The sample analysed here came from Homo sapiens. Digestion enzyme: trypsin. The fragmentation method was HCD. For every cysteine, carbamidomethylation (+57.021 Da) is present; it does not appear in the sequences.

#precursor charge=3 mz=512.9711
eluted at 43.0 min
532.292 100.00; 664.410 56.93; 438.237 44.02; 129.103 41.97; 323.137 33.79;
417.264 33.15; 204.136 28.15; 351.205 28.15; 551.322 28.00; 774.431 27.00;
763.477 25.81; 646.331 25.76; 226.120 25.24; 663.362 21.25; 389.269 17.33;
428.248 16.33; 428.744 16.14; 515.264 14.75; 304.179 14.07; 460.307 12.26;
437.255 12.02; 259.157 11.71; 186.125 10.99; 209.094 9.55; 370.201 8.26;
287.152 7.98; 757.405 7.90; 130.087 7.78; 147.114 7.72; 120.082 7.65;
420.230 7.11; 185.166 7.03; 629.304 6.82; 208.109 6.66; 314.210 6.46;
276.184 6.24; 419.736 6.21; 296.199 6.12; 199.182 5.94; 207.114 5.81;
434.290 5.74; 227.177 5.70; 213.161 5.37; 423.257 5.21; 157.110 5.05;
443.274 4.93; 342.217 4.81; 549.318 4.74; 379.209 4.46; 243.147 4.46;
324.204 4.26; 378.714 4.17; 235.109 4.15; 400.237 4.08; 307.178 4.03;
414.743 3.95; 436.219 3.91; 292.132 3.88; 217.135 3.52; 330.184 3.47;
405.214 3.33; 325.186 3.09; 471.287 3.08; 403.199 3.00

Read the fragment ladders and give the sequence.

Precursor at m/z 512.9711 and 3+, hence neutral mass 1535.891 Da.

y-ion series, C-terminus onward, starting at 19.018 (water plus a proton):
y1 147.114: +128.096 = K
y2 204.136: +57.022 = G
y3 351.205: +147.069 = F
y4 438.237: +87.032 = S
y5 551.322: +113.085 = L/I
y6 664.410: +113.088 = L/I
y7 763.477: +99.067 = V
Remaining mass between the last y ion and MH+: 773.42 = an unresolved gap

b series, read from the N-terminus, starting from a proton (1.007):
b2 304.179: +303.172 = perhaps F + R (order unknown)
b3 417.264: +113.085 = L/I
b4 532.292: +115.028 = D
b5 646.331: +114.039 = N
b6 774.431: +128.100 = K

Result: [303.172 Da]LDNKVLLSFGK, incomplete where a mass is shown. L stands for leucine or isoleucine, which have the same mass.

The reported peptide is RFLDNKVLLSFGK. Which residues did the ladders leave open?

RF accounts for the 303.172 gap (calc. 303.170).
The whole peptide comes to 1535.882 Da, against 1535.891 measured.

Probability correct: 99%
Labelled peaks:
b4: 532.292
y6: 664.410
y4: 438.237
y1-H2O: 129.103
b3: 417.264
y2: 204.136
y3: 351.205
y5: 551.322
b6: 774.431
y7: 763.477
b5: 646.331
a3: 389.269
b7-H2O++: 428.248
b7-NH3++: 428.744
b4-NH3: 515.264
b2: 304.179
b7++: 437.255
y2-H2O: 186.125
b2-NH3: 287.152
b6-NH3: 757.405
y1-NH3: 130.087
y1: 147.114
imm(F): 120.082
y4-H2O: 420.230
int VL-CO: 185.166
b5-NH3: 629.304
int LLS: 314.210
a2: 276.184
int LLS-H2O: 296.199
int LL-CO: 199.182
int SF-CO: 207.114
int LL: 227.177
int VL: 213.161
int NKV: 342.217
b6-NH3++: 379.209
int NK: 243.147
b6-H2O++: 378.714
int SF: 235.109
b3-NH3: 400.237
int SFG: 292.132
int LSFG: 405.214